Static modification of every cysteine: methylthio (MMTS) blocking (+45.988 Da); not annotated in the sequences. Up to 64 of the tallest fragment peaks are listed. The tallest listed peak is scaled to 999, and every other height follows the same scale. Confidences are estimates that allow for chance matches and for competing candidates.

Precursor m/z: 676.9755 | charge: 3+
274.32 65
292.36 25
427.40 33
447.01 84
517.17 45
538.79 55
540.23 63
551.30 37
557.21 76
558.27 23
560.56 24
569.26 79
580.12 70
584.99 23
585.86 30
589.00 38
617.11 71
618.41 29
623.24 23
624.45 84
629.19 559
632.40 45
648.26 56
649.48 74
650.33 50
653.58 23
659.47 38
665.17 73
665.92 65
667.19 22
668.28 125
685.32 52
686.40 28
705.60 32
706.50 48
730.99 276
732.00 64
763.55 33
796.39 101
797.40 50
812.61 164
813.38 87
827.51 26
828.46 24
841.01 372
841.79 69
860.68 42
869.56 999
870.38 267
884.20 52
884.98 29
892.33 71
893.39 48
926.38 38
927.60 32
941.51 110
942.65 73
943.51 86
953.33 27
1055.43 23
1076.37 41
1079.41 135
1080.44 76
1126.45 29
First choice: SGFGGYNNRPSPYDINDR [0.99]
Formula: C87H125N27O30
Monoisotopic mass: 2027.9086 Da
Share of listed intensity explained: 48%
Bonds covered: 8 of 17
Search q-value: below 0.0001
Species: Bemisia tabaci
Observed mass: 2027.905 Da
Annotated peaks:
274.32 65 unknown
292.36 25 unknown
427.40 33 unknown
447.01 84 y7(2+)
517.17 45 unknown
538.79 55 y9(2+)
540.23 63 unknown
551.30 37 unknown
557.21 76 unknown
558.27 23 unknown
560.56 24 unknown
569.26 79 unknown
580.12 70 unknown
584.99 23 unknown
585.86 30 unknown
589.00 38 unknown
617.11 71 unknown
618.41 29 unknown
623.24 23 unknown
624.45 84 unknown
629.19 559 y16(3+)
632.40 45 y5
648.26 56 unknown
649.48 74 unknown
650.33 50 unknown
653.58 23 unknown
659.47 38 unknown
665.17 73 unknown
665.92 65 unknown
667.19 22 unknown
668.28 125 unknown
685.32 52 unknown
686.40 28 unknown
705.60 32 unknown
706.50 48 unknown
730.99 276 y12(2+)
732.00 64 unknown
763.55 33 unknown
796.39 101 unknown
797.40 50 unknown
812.61 164 y13(2+)
813.38 87 unknown
827.51 26 unknown
828.46 24 unknown
841.01 372 y14(2+)
841.79 69 unknown
860.68 42 unknown
869.56 999 y15(2+)
870.38 267 unknown
884.20 52 unknown
884.98 29 unknown
892.33 71 y7
893.39 48 y7 13C
926.38 38 unknown
927.60 32 unknown
941.51 110 unknown
942.65 73 unknown
943.51 86 unknown
953.33 27 b9
1055.43 23 unknown
1076.37 41 y9
1079.41 135 unknown
1080.44 76 unknown
1126.45 29 unknown

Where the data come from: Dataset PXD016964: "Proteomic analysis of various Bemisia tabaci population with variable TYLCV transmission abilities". The sample originates from Bemisia tabaci. Sample conditions: material: whole adult insects; medium: cotton seedlings. Proteins were proteolysed with trypsin. Data acquired on LTQ Orbitrap Velos. Fragment m/z values are accurate only to about 0.5.